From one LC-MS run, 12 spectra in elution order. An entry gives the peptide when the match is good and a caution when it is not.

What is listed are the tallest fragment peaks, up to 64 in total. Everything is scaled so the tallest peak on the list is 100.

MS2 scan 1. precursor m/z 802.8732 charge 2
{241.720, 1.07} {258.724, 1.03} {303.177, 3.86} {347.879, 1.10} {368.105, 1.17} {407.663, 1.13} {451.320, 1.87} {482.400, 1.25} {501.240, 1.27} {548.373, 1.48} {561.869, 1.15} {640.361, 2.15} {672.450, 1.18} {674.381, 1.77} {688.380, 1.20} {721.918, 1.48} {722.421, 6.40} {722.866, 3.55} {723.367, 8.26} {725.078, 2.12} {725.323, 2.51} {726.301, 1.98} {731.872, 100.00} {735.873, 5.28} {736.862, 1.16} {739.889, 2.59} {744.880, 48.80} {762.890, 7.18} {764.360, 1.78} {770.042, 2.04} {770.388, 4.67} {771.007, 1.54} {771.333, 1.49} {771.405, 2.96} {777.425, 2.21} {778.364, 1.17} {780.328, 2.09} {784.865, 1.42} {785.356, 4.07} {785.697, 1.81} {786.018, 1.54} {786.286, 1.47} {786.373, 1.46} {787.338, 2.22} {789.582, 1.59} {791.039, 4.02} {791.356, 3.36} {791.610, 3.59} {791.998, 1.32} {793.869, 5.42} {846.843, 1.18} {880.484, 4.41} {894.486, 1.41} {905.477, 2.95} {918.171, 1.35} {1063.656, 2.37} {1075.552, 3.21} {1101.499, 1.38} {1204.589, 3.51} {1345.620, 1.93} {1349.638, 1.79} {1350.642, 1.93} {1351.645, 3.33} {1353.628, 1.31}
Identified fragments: 303.177 = y2 +QR; 640.361 = b3 +[TMTpro]-TFS; 777.425 = b4 +H; 905.477 = b5 +Q; 501.240 = y4-H3PO4; 1101.499 = y9-H3PO4; 1075.552 = b7-H3PO4; 1204.589 = b8-H3PO4; 793.869 = p-H2O²⁺
Best candidate: [TMTpro]-TFSHQTS[Phospho]EQR
Match probability: 75%
Other candidates: [TMTpro]-TFSHQT[Phospho]SEQR (prob. 15%)
The fragments leave the site open.
Protein match: Oxysterol-binding protein, putative (PF3D7_1131800, Q8II47)
Position in protein: 752-761

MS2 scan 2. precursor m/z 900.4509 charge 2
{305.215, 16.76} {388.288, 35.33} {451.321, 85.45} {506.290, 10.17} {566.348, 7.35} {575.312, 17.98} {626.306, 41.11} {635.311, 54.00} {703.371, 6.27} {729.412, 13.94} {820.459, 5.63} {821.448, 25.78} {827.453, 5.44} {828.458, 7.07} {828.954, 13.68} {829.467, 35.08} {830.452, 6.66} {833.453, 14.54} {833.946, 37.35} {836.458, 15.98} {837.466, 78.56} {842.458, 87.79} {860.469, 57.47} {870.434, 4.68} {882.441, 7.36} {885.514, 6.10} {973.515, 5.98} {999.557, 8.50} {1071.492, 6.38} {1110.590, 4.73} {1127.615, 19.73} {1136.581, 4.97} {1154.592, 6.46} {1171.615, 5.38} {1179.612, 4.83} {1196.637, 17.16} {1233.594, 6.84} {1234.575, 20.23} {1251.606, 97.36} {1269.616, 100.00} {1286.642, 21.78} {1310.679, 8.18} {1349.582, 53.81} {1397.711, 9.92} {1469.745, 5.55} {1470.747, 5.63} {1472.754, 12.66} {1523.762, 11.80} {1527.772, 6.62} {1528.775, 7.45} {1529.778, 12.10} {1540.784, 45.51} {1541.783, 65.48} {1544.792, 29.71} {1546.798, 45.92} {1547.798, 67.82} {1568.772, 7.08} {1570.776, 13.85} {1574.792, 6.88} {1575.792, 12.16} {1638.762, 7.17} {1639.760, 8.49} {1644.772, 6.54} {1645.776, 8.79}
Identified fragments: 451.321 = y1 +K[TMTpro]; 566.348 = y2 +D; 729.412 = y3 +Y; 885.514 = y4 +R; 999.557 = y5 +N; 1127.615 = y6 +Q; 506.290 = b2 +[TMTpro]-SN; 1071.492 = b6; 1349.582 = b8 +YD; 1110.590 = y6-NH3; 1196.637 = y7-H3PO4; 1310.679 = y8-H3PO4; 575.312 = b3-H3PO4; 703.371 = b4-H3PO4; 973.515 = b6-H3PO4; 1136.581 = b7-H3PO4; 1251.606 = b8-H3PO4; 626.306 = b8-H3PO4²⁺; 305.215 = intact tag
Best candidate: [TMTpro]-SNS[Phospho]QNRYDK[TMTpro]
Match probability: 99%
PTMs: a TMTpro tag on the N-terminus, phosphorylation on S3 and a TMTpro tag on K9
Protein match: Metacaspase-3 (MCA3, Q8ILT4)
Position in protein: 946-954
Residues whose order the peaks leave open: S1-N2

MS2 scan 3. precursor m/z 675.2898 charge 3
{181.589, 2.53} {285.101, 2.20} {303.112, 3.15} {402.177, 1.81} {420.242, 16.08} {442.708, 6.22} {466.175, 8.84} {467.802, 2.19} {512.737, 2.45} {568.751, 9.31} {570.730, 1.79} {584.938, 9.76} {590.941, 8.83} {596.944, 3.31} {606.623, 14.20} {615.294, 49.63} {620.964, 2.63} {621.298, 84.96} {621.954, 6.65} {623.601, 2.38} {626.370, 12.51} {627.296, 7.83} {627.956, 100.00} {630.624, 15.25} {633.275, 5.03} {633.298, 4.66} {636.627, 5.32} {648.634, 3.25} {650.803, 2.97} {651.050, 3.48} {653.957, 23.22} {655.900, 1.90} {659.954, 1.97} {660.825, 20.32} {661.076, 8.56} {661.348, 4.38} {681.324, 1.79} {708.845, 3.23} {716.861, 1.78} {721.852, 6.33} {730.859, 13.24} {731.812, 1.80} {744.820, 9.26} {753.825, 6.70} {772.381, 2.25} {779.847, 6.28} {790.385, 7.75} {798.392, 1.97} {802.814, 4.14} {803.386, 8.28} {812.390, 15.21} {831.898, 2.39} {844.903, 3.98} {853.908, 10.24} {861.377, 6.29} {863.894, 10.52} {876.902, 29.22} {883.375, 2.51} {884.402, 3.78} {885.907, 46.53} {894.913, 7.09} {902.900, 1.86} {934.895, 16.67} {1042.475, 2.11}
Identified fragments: 303.112 = y2 +M[Oxidation]H; 466.175 = y3 +Y; 884.402 = y6 +RYV; 442.708 = y6²⁺; 568.751 = y8²⁺ +HD; 633.275 = y9²⁺ +E; 802.814 = y12²⁺ +ATS[Phospho]; 420.242 = b1 +[TMTpro]-D; 570.730 = b7²⁺; 779.847 = b10²⁺ +RYV; 861.377 = b11²⁺ +Y; 934.895 = b12²⁺ +M[Oxidation]; 285.101 = y2-H2O; 402.177 = y3-CH4SO; 753.825 = y12-H3PO4²⁺; 661.348 = b4-H3PO4; 790.385 = b5-H3PO4; 1042.475 = b7-H3PO4; 681.324 = b9-H3PO4²⁺; 730.859 = b10-H3PO4²⁺; 812.390 = b11-H3PO4²⁺; 885.907 = b12-H3PO4²⁺; 653.957 = p-CH4SO³⁺
Best candidate: [TMTpro]-DATS[Phospho]EHDRYVYM[Oxidation]H
Match probability: 80%
Other candidates: [TMTpro]-DAT[Phospho]SEHDRYVYM[Oxidation]H (prob. 20%)
The fragments leave the site open.
Protein match: Pre-mRNA-splicing regulator, putative (PF3D7_1230800, Q8I5B2)
Position in protein: 572-584

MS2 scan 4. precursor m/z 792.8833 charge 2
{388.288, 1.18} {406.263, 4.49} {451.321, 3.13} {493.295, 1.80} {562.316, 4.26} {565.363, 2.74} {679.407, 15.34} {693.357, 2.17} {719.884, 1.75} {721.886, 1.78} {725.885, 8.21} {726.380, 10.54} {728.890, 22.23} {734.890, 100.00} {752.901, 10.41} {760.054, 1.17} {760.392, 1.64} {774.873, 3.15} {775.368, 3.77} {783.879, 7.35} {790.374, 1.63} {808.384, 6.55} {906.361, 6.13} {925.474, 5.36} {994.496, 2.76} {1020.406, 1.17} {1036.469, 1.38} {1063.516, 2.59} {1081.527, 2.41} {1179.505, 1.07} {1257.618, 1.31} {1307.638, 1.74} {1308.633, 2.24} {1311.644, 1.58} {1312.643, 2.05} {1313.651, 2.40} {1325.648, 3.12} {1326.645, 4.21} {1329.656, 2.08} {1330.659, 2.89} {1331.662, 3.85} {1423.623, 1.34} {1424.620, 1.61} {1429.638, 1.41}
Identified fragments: 451.321 = y1 +K[TMTpro]; 565.363 = y2 +N; 679.407 = y3 +N; 925.474 = y5 +MD; 1179.505 = y7 +SS[Phospho]; 406.263 = b1 +[TMTpro]-T; 493.295 = b2 +S; 906.361 = b5 +S[Phospho]MD; 1020.406 = b6 +N; 994.496 = y6-H3PO4; 1081.527 = y7-H3PO4; 562.316 = b3-H3PO4; 693.357 = b4-H3PO4; 808.384 = b5-H3PO4; 1036.469 = b7-H3PO4; 783.879 = p-H2O²⁺
Best candidate: [TMTpro]-TSS[Phospho]MDNNK[TMTpro]
Match probability: 98%
PTMs: a TMTpro tag on the N-terminus, phosphorylation on S3 and a TMTpro tag on K8
Protein match: CRAL/TRIO domain-containing protein, putative (PF3D7_0626400, C6KTA0)
Position in protein: 786-793
Residues whose order the peaks leave open: M4-D5

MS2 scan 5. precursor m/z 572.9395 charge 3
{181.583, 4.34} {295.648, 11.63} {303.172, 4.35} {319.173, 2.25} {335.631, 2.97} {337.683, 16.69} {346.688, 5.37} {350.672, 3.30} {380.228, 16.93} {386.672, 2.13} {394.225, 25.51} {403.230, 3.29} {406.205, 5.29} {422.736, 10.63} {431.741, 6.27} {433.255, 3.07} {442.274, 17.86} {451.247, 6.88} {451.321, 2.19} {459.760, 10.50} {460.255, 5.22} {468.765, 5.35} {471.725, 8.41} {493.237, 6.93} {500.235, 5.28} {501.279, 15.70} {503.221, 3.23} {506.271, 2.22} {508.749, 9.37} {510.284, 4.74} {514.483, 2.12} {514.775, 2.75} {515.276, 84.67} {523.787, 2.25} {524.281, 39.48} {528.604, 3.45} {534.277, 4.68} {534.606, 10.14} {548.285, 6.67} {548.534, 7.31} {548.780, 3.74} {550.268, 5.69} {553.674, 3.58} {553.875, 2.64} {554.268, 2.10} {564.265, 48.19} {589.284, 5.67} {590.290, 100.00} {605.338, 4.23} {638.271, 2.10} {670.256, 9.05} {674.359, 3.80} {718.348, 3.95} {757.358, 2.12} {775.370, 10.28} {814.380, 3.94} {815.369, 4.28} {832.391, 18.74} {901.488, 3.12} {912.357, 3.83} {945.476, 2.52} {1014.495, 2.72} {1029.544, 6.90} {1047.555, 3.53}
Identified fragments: 319.173 = y3 +SGR; 406.205 = y4 +S; 493.237 = y5 +S; 590.290 = y6 +P; 295.648 = y6²⁺; 718.348 = y7 +Q; 775.370 = y8 +G; 832.391 = y9 +G; 945.476 = y10 +L; 638.271 = y12²⁺ +YS[Phospho]; 442.274 = b1 +[TMTpro]-H; 605.338 = b2 +Y; 303.172 = b2²⁺; 386.672 = b3²⁺ +S[Phospho]; 471.725 = b5²⁺ +LG; 500.235 = b6²⁺ +G; 564.265 = b7²⁺ +Q; 350.672 = y7-H2O²⁺; 757.358 = y8-H2O; 814.380 = y9-H2O; 815.369 = y9-NH3; 1014.495 = y11-H3PO4; 589.284 = y12-H3PO4²⁺; 674.359 = b3-H3PO4; 337.683 = b3-H3PO4²⁺; 394.225 = b4-H3PO4²⁺; 422.736 = b5-H3PO4²⁺; 901.488 = b6-H3PO4; 451.247 = b6-H3PO4²⁺; 1029.544 = b7-H3PO4; 515.276 = b7-H3PO4²⁺
Best candidate: [TMTpro]-HYS[Phospho]LGGQPSSSGR
Match probability: 99%
PTMs: a TMTpro tag on the N-terminus and phosphorylation on S3
Protein match: Uncharacterized protein (PF3D7_0702500, Q8IC42)
Position in protein: 209-221
Residues whose order the peaks leave open: S11-R13

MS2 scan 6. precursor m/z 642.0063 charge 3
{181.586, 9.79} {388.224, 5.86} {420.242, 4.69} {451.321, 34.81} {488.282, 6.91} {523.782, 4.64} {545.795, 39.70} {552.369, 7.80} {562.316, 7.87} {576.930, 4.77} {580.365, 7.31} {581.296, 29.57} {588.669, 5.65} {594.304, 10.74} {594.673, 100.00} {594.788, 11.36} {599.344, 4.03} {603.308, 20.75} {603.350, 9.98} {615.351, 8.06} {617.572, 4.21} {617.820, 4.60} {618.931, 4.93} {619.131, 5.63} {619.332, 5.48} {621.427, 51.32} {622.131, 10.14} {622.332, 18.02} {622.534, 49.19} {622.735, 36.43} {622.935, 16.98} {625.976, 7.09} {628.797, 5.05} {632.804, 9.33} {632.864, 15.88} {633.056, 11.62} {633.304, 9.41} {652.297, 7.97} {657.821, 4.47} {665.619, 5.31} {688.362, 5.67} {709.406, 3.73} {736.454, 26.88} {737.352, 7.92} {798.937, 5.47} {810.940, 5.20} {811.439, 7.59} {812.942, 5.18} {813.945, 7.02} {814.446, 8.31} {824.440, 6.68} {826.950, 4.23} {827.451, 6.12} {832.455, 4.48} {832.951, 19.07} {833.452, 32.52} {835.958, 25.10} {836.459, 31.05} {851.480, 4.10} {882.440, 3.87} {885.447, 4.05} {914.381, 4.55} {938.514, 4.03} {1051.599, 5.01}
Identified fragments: 451.321 = y1 +K[TMTpro]; 621.427 = y3 +GI; 736.454 = y4 +D; 851.480 = y5 +D; 938.514 = y6 +S; 1051.599 = y7 +L; 632.864 = y9²⁺ +GR; 594.788 = b8²⁺; 652.297 = b9²⁺ +D; 737.352 = b11²⁺ +GI; 562.316 = b3-H3PO4; 388.224 = b5-H3PO4²⁺; 488.282 = b7-H3PO4²⁺; 545.795 = b8-H3PO4²⁺; 603.308 = b9-H3PO4²⁺; 688.362 = b11-H3PO4²⁺
Best candidate: [TMTpro]-STS[Phospho]GRLSDDGIK[TMTpro]
Match probability: 50%
Other candidates: [TMTpro]-S[Phospho]TSGRLSDDGIK[TMTpro] (prob. 35%); [TMTpro]-ST[Phospho]SGRLSDDGIK[TMTpro] (prob. 10%)
The fragments leave the site open.
Protein match: Ribonucleoside-diphosphate reductase (PF3D7_1437200, Q8IL94)
Position in protein: 20-31

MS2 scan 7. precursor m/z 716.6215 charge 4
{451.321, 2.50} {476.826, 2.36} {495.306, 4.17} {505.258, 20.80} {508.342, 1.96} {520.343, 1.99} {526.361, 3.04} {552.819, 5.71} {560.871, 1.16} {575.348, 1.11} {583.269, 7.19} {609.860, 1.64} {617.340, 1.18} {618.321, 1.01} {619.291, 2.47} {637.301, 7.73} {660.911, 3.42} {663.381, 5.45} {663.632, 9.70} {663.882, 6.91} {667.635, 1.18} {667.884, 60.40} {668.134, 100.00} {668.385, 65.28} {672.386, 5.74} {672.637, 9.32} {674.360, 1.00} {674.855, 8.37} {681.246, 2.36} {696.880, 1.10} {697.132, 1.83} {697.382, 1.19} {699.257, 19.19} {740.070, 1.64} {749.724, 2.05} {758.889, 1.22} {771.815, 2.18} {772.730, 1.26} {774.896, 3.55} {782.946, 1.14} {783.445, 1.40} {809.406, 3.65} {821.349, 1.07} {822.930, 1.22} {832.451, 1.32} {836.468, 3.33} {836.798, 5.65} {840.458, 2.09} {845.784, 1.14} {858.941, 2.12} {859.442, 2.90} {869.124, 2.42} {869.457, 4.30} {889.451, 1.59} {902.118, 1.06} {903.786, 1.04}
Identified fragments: 451.321 = y1 +K[TMTpro]; 618.321 = y2 +S[Phospho]; 575.348 = y4²⁺ +VK[TMTpro]; 758.889 = y7²⁺ +AES[Phospho]; 495.306 = b3²⁺ +[TMTpro]-HK[TMTpro]D; 674.360 = b6²⁺ +NED; 520.343 = y2-H3PO4; 476.826 = y3-H3PO4²⁺; 526.361 = y4-H3PO4²⁺; 609.860 = y5-H3PO4²⁺
Best candidate: [TMTpro]-HK[TMTpro]DNEDAES[Phospho]VK[TMTpro]S[Phospho]K[TMTpro]
Match probability: 90%
PTMs: a TMTpro tag on the N-terminus, a TMTpro tag on K2, phosphorylation on S9, a TMTpro tag on K11, phosphorylation on S12 and a TMTpro tag on K13
Residues whose order the peaks leave open: H1-D3, N4-D6, A7-S9, V10-K11

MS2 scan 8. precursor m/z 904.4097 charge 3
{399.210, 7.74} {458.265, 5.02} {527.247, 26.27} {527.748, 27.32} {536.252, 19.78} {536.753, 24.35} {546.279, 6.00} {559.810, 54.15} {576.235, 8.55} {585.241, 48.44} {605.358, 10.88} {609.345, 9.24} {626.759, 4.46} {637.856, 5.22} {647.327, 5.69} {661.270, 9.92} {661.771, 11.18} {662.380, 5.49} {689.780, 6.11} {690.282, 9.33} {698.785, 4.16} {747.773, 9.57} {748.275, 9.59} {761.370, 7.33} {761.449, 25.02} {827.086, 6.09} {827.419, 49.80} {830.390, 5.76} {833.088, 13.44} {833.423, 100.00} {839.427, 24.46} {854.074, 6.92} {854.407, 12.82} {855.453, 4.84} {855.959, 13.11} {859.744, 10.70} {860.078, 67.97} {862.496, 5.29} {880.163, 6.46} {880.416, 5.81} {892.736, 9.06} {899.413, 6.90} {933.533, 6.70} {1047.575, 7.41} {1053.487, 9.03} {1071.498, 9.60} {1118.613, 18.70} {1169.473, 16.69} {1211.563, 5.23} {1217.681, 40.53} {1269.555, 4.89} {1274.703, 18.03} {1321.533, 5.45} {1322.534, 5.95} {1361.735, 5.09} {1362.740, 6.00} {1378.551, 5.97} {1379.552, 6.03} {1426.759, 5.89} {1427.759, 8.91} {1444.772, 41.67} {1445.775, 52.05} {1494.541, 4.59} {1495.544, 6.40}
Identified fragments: 399.210 = y3 +SHR; 546.279 = y4 +F; 647.327 = y5 +T; 761.370 = y6 +N; 1169.473 = y10; 585.241 = y10²⁺; 1494.541 = y13 +GST[Phospho]; 747.773 = y13²⁺; 605.358 = b3 +[TMTpro]-NSV; 662.380 = b4 +G; 761.449 = b5 +V; 862.496 = b6 +T; 933.533 = b7 +A; 1047.575 = b8 +N; 1118.613 = b9 +A; 1217.681 = b10 +V; 1274.703 = b11 +G; 1361.735 = b12 +S; 830.390 = y7-H3PO4; 1071.498 = y10-H3PO4; 536.252 = y10-H3PO4²⁺; 576.235 = y10-H2O²⁺; 626.759 = y11-H3PO4²⁺; 698.785 = y13-H3PO4²⁺; 1444.772 = b13-H3PO4; 536.753 = y10-H3PO4²⁺ iso1; 748.275 = y13²⁺ iso1; 1362.740 = b12 iso1; 1445.775 = b13-H3PO4 iso1; 1495.544 = y13 iso1
Best candidate: [TMTpro]-NSVGVTANAVGST[Phospho]PGSS[Phospho]NTFSHR
Match probability: 85%
Other candidates: [TMTpro]-NSVGVTANAVGST[Phospho]PGS[Phospho]SNTFSHR (prob. 15%)
The fragments leave the site open.
PTMs: a TMTpro tag on the N-terminus, phosphorylation on T13 and phosphorylation on S17
Protein match: Polyadenylate-binding protein-interacting protein 1, putative (PF3D7_1107300, Q8IIS9)
Position in protein: 1599-1621
Residues whose order the peaks leave open: N1-V3, P14-S17, S21-R23

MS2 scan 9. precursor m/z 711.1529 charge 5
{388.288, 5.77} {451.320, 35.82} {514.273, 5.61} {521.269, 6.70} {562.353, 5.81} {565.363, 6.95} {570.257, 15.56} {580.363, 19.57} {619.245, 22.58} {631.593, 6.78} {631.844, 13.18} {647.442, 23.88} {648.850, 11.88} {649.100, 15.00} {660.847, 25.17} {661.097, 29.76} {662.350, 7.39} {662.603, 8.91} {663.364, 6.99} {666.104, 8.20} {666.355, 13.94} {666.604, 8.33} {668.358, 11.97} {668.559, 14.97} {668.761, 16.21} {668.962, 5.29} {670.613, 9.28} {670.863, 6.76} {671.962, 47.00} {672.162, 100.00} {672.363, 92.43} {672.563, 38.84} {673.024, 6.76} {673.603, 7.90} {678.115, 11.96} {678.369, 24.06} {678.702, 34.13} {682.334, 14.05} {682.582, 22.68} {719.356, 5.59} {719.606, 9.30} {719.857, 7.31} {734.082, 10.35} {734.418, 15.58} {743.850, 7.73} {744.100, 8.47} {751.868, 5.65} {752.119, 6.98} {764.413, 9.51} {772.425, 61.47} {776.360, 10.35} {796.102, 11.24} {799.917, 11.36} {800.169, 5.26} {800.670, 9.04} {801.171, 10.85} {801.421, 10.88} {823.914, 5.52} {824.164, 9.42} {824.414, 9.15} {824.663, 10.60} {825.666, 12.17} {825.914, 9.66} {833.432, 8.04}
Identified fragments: 451.320 = y1 +K[TMTpro]; 580.363 = y2 +E; 619.245 = y7²⁺; 663.364 = b3 +[TMTpro]-TQE; 734.082 = b11³⁺; 772.425 = b12³⁺ +D; 796.102 = b13³⁺ +A; 562.353 = y2-H2O; 678.369 = y3-NH3; 764.413 = y4-H3PO4; 570.257 = y7-H3PO4²⁺; 734.418 = b11³⁺ iso1
Best candidate: [TMTpro]-TQELK[TMTpro]EEGK[TMTpro]EDDAHS[Phospho]S[Phospho]DEK[TMTpro]
Match probability: 90%
PTMs: a TMTpro tag on the N-terminus, a TMTpro tag on K5, a TMTpro tag on K9, phosphorylation on S15, phosphorylation on S16 and a TMTpro tag on K19
Protein match: Protein transport protein SEC7, putative (PF3D7_1442900, Q8IL42)
Position in protein: 3361-3379
Residues whose order the peaks leave open: T1-E3, L4-D11, H14-D17

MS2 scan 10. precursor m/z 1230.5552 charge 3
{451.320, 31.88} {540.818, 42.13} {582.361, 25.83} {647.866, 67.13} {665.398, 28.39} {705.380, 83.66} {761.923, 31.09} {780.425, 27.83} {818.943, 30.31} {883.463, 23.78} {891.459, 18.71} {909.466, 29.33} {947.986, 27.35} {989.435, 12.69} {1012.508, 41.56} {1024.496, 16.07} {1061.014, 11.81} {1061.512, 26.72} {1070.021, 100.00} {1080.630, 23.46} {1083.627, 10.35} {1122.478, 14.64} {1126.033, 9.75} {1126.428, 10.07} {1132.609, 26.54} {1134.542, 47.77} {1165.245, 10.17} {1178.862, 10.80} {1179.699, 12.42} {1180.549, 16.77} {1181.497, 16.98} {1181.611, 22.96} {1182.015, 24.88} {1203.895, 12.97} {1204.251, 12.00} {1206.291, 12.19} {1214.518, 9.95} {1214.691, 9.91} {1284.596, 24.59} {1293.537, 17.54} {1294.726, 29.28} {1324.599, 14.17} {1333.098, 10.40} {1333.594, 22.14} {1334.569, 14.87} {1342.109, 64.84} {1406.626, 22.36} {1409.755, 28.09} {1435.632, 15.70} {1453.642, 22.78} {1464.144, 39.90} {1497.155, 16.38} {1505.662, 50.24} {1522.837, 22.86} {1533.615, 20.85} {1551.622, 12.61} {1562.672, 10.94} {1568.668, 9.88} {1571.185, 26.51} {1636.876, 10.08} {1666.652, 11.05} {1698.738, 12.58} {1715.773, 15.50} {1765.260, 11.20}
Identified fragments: 451.320 = y1 +K[TMTpro]; 582.361 = y2 +M; 1122.478 = y6; 1293.537 = y8 +GN; 1551.622 = y10 +EE; 1666.652 = y11 +D; 1080.630 = b4; 540.818 = b4²⁺; 1179.699 = b5 +V; 1294.726 = b6 +D; 647.866 = b6²⁺; 1409.755 = b7 +D; 705.380 = b7²⁺; 1522.837 = b8 +I; 761.923 = b8²⁺; 1636.876 = b9 +N; 818.943 = b9²⁺; 883.463 = b10²⁺ +E; 947.986 = b11²⁺ +E; 1012.508 = b12²⁺ +E; 1070.021 = b13²⁺ +D; 1134.542 = b14²⁺ +E; 1284.596 = b17²⁺ +EGN; 1342.109 = b18²⁺ +D; 1406.626 = b19²⁺ +E; 1464.144 = b20²⁺ +D; 665.398 = y3-H3PO4; 780.425 = y4-H3PO4; 909.466 = y5-H3PO4; 989.435 = y5-H2O; 1024.496 = y6-H3PO4; 1324.599 = y9-H3PO4; 1453.642 = y10-H3PO4; 1533.615 = y10-H2O; 1568.668 = y11-H3PO4; 1061.014 = b13-H2O²⁺; 1061.512 = b13-NH3²⁺; 1126.033 = b14-NH3²⁺; 1333.098 = b18-H2O²⁺; 1333.594 = b18-NH3²⁺; 1505.662 = b21-H3PO4²⁺; 1571.185 = b22-H3PO4²⁺
Best candidate: [TMTpro]-K[TMTpro]NNDVDDINEEEDEEGNDEDT[Phospho]MK[TMTpro]
Match probability: 99%
PTMs: a TMTpro tag on the N-terminus, a TMTpro tag on K1, phosphorylation on T21 and a TMTpro tag on K23
Protein match: KS1 protein (PF3D7_1441100, Q8IL59)
Position in protein: 43-65
Residues whose order the peaks leave open: K1-D4, G16-N17

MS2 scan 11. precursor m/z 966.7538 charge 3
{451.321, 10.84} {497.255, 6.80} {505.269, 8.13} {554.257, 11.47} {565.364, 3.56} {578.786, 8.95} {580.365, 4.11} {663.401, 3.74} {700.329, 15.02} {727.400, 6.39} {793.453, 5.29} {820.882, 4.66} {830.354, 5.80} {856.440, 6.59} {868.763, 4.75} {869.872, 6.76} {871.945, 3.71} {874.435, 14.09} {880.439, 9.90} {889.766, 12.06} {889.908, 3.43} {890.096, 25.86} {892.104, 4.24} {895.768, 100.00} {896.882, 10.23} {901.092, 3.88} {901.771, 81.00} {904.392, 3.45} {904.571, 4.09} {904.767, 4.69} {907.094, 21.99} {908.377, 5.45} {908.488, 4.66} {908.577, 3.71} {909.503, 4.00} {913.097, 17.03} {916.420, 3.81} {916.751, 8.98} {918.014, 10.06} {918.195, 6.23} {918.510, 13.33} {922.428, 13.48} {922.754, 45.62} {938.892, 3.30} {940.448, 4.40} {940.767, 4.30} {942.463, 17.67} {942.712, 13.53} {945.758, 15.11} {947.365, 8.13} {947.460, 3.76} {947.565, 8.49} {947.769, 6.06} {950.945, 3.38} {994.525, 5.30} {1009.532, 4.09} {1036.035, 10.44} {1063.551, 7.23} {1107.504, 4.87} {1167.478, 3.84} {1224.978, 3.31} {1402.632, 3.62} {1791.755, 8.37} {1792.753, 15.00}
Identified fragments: 451.321 = y1 +K[TMTpro]; 565.364 = y2 +N; 1107.504 = y6; 554.257 = y6²⁺; 1791.755 = b13; 1009.532 = y6-H3PO4; 505.269 = y6-H3PO4²⁺; 1792.753 = b13 iso1
Best candidate: [TMTpro]-SNIAQANNS[Phospho]DDNYPS[Phospho]DYNK[TMTpro]
Match probability: 35%
Other candidates: [TMTpro]-S[Phospho]NIAQANNSDDNYPS[Phospho]DYNK[TMTpro] (prob. 15%); [TMTpro]-SNIAQANNSDDNY[Phospho]PS[Phospho]DYNK[TMTpro] (prob. 10%)
The fragments leave the site open.

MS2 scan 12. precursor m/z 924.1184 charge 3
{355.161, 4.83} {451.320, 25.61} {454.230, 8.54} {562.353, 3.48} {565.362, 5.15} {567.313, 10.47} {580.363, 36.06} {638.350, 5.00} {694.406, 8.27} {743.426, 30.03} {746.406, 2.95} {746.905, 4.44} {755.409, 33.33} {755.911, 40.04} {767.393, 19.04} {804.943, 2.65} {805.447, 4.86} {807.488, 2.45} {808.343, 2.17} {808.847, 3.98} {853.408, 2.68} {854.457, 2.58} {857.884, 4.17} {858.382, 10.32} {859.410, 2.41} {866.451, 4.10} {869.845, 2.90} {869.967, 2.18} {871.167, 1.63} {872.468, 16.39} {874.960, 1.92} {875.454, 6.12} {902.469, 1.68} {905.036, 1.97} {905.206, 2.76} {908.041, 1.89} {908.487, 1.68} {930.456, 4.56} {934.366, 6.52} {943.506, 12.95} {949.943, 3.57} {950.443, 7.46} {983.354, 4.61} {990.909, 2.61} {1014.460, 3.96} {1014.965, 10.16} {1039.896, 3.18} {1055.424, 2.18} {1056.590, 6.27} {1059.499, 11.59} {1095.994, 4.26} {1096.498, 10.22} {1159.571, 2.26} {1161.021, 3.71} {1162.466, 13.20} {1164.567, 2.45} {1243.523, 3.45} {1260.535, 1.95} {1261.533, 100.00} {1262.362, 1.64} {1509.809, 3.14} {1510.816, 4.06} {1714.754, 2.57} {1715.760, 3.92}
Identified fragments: 451.320 = y1 +K[TMTpro]; 580.363 = y2 +E; 743.426 = y3 +Y; 872.468 = y4 +E; 943.506 = y5 +A; 1056.590 = y6 +L; 1509.809 = y10; 755.409 = y10²⁺; 804.943 = y11²⁺ +V; 1162.466 = b7; 1261.533 = b8 +V; 1714.754 = b12; 562.353 = y2-H2O; 854.457 = y4-H2O; 746.406 = y10-H2O²⁺; 1243.523 = b8-H2O; 355.161 = internal-PQE; 454.230 = internal-EVPQ; 567.313 = internal-PQEVL; 638.350 = internal-PQEVLA; 746.905 = y10-H2O²⁺ iso1; 755.911 = y10²⁺ iso1; 805.447 = y11²⁺ iso1; 1510.816 = y10 iso1; 1715.760 = b12 iso1
Best candidate: [TMTpro]-M[Oxidation]LDS[Phospho]DAEVPQEVLAEYEK[TMTpro]
Match probability: 90%
PTMs: a TMTpro tag on the N-terminus, oxidation on M1, phosphorylation on S4 and a TMTpro tag on K18
Protein match: Rho GTPase-activating protein, putative (PF3D7_1007200, Q8IJX0)
Position in protein: 1-18
Residues whose order the peaks leave open: M1-E7, P9-V12

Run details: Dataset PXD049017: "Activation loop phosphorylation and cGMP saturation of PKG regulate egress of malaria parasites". The sample is from Plasmodium falciparum 3D7. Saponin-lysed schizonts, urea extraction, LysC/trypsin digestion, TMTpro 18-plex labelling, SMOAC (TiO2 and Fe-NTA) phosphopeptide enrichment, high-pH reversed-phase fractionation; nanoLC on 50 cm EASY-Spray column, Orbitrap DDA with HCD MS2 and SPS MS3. The sample: strain: 3D7; material: schizonts; treatment: compound 2 for 2 h then washout for 15 min; extract: phosphopeptides (SMOAC TiO2 and Fe-NTA), high pH reversed-phase fraction; tmt mix: PKG-GFP control, pkg T695A and pkg T695E lines (rapamycin treated), 3 biological x 2 technical replicates; fraction: 4. Enzyme used for proteolysis: trypsin. Fragmentation: CID; instrument: Orbitrap Eclipse.